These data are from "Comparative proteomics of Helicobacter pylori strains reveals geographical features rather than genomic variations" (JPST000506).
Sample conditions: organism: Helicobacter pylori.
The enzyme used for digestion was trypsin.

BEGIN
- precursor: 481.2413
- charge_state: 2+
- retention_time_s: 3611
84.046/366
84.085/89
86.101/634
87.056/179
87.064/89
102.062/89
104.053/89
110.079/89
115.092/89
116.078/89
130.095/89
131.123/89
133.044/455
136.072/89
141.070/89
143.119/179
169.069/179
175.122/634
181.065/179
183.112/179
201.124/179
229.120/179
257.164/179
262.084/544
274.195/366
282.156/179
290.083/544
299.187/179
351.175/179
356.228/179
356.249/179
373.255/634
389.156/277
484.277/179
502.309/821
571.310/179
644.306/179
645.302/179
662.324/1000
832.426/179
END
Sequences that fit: {"EGLC(cam)EVVR": "99%"}
Mods: carbamidomethylation on C4
Molecular formula: C39H68N12O14S
Monoisotopic mass: 960.4699 Da
Mass error: -1.9 ppm
Bonds covered: 6 of 7
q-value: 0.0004
Order not shown by the fragments: G2-L3
What each peak is:
* 175.12 = y1
* 274.20 = y2
* 373.26 = y3
* 502.31 = y4
* 662.32 = y5
* 832.43 = y7
* 257.16 = y2-NH3
* 356.23 = y3-NH3
* 484.28 = y4-H2O
* 644.31 = y5-H2O
* 645.30 = y5-NH3
* 282.16 = b3-H2O
* 201.12 = internal EV-CO
* 229.12 = internal EV
* 262.08 = internal C(cam)E-CO
* 290.08 = internal C(cam)E
* 389.16 = internal C(cam)EV
* 84.05 = E-H2O immonium
* 133.04 = C(cam) immonium